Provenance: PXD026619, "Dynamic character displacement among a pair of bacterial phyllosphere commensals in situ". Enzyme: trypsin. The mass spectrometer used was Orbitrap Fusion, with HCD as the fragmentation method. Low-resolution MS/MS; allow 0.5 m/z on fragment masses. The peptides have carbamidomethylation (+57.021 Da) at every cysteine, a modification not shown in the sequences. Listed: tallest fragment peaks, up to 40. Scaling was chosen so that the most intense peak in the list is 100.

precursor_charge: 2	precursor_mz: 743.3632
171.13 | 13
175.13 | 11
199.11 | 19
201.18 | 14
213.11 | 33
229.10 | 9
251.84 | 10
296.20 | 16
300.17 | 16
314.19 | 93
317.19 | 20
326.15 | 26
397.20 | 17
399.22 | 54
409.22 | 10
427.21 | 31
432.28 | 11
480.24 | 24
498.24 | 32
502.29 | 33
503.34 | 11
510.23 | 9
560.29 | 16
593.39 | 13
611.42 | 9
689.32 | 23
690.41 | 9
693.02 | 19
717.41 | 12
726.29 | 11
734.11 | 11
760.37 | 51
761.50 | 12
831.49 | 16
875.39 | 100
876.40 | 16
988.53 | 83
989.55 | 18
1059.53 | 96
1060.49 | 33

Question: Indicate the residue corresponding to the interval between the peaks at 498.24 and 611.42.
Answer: The peaks are 113.18 apart, matching leucine or isoleucine (L/I) with residue mass 113.08.

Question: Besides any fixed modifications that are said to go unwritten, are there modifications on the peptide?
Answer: None.

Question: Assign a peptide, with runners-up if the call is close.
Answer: TPDIALDAEQDAAR
Match confidence: high, 99%

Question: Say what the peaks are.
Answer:
mz,ion
171.13,a2
175.13,y1
199.11,b2
229.10,y2-17
296.20,b3-18
300.17,y3-17
314.19,b3
317.19,y3
399.22,a4
409.22,b4-18
427.21,b4
432.28,y4
480.24,b5-18
498.24,b5
560.29,y5
593.39,b6-18
611.42,b6
689.32,y6
690.41,y6 isotope
693.02,y13^2
726.29,b7
760.37,y7
761.50,y7 isotope
875.39,y8
876.40,y8 isotope
988.53,y9
989.55,y9 isotope
1059.53,y10
1060.49,y10 isotope

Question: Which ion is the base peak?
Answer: The peak at m/z 875.39 is y8: the last 8 residues (DAEQDAAR), charge 1+.

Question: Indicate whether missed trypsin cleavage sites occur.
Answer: It has none.

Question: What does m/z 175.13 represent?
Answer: The ion y1 gives the peak at m/z 175.13; it corresponds to the last residue (R), charge 1+.

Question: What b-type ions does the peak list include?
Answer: b2, b3, b4, b5, b6 and b7.